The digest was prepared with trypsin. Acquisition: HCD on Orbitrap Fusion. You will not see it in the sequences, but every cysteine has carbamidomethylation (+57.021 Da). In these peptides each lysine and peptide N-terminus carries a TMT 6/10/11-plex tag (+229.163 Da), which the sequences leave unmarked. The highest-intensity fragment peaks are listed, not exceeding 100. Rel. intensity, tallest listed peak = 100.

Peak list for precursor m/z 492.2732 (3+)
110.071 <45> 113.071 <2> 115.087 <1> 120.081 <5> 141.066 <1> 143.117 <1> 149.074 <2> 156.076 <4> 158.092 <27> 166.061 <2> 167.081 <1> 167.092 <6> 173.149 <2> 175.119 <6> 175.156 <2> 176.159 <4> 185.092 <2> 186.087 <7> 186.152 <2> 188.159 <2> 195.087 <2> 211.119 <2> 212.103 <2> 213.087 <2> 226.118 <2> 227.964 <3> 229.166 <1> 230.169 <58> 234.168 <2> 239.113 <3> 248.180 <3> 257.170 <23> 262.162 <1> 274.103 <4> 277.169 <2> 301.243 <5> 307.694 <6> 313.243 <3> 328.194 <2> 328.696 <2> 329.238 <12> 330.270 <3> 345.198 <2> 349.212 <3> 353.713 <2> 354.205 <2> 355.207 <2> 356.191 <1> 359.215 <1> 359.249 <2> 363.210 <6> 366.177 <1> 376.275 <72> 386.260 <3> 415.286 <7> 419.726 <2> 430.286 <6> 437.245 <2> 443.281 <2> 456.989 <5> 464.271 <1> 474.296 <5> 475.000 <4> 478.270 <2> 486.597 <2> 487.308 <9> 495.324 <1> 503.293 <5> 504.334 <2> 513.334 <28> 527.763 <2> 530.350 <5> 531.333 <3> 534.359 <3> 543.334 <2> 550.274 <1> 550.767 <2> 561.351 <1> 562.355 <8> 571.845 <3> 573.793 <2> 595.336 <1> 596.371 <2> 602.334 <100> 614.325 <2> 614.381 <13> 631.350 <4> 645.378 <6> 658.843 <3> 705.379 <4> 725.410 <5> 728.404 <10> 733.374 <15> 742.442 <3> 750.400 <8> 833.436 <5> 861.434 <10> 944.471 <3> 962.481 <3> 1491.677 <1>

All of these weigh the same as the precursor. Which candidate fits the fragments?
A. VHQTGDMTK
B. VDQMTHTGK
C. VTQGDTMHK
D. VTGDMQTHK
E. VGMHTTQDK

Answer: D (VTGDMQTHK).

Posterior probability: 0.99
Labelled peaks: y1 +K (376.275) | y2 +H (513.334) | y2++ (257.170) | y3 +T (614.381) | y3++ (307.694) | y4 +Q (742.442) | y5++ +M (437.245) | y8++ +TGD (573.793) | b1 +V (329.238) | b2 +T (430.286) | b3 +G (487.308) | b4 +D (602.334) | b5 +M (733.374) | b6 +Q (861.434) | b7 +T (962.481) | b8++ +H (550.274) | y1-NH3 (359.249) | y2-H2O (495.324) | y3-H2O (596.371) | y4-NH3 (725.410) | y4-NH3++ (363.210) | b7-H2O (944.471) | a1 (301.243) | a5 (705.379) | a6 (833.436) | parent-NH3+++ (486.597) | int TH-CO (211.119) | int TH (239.113) | int TGD (274.103) | immonium H (110.071) | intact tag (230.169)